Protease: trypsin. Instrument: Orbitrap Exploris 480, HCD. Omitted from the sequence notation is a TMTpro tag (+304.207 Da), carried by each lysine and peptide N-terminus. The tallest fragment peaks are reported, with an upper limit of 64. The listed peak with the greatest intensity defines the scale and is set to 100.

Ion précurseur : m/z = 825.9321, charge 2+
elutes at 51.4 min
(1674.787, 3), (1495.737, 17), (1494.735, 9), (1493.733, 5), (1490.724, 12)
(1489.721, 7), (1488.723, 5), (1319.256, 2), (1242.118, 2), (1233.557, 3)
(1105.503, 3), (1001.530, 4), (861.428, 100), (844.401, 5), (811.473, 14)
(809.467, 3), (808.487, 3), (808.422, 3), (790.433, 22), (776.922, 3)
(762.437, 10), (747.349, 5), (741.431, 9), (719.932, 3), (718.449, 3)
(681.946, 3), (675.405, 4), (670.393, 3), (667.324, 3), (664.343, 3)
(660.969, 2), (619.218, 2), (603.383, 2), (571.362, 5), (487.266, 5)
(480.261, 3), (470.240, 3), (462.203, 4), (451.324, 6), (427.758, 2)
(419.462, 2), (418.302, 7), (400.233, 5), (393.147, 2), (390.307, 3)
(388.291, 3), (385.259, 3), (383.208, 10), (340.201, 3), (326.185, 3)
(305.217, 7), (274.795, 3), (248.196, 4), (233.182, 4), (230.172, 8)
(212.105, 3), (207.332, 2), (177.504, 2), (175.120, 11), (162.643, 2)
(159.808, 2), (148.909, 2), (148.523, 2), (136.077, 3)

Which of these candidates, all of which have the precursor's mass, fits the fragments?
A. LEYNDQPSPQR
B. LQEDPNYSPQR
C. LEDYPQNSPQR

B - LQEDPNYSPQR. The matched b and y ions number 5 for A, 10 for B and 5 for C.

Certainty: 99%
Assigned peaks: y1 175.120 | y3 400.233 | y4 487.266 | y7 861.428 | y9 1105.503 | y10 1233.557 | b1 418.302 | b3 675.405 | b4 790.433 | b6 1001.530 | y3-NH3 383.208 | y4-NH3 470.240 | y6-NH3 747.349 | y7-NH3 844.401 | a1 390.307 | a4 762.437 | internal-PN 212.105 | internal-PNYS 462.203 | imm(Y) 136.077 | whole tag 305.217